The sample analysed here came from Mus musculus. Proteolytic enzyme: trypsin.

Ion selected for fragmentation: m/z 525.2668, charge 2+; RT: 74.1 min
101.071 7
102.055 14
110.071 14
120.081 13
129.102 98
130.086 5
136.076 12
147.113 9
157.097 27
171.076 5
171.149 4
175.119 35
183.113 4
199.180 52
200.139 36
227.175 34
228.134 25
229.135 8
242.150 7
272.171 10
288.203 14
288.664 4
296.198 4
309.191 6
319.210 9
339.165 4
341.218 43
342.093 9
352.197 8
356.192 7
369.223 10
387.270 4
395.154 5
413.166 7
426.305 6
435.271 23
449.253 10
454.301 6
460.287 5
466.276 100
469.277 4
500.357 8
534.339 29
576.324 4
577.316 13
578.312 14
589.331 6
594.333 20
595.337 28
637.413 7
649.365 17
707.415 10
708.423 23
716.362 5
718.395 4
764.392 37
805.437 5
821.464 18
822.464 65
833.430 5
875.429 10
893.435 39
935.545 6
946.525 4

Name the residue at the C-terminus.
R, that is, arginine.

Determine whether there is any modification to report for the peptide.
Yes, the peptide is modified: deamidation on N4.

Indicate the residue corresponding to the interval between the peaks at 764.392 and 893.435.
Here the gap is 129.043, a match for glutamate (E) with its residue mass of 129.043.

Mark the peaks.
175.12 → y1 +R
288.20 → y2 +I
435.27 → y3 +F
534.34 → y4 +V
649.37 → y5 +D
764.39 → y6 +N[Deamidated]
893.44 → y7 +E
157.10 → b2 +GV
129.10 → a2
102.06 → imm E
120.08 → imm F

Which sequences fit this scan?
GVEN[Deamidated]DVFIR (prob. 0.99)

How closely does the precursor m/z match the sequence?
The error is +0.1 ppm relative to the theoretical m/z of 525.2667.

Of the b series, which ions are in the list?
b2.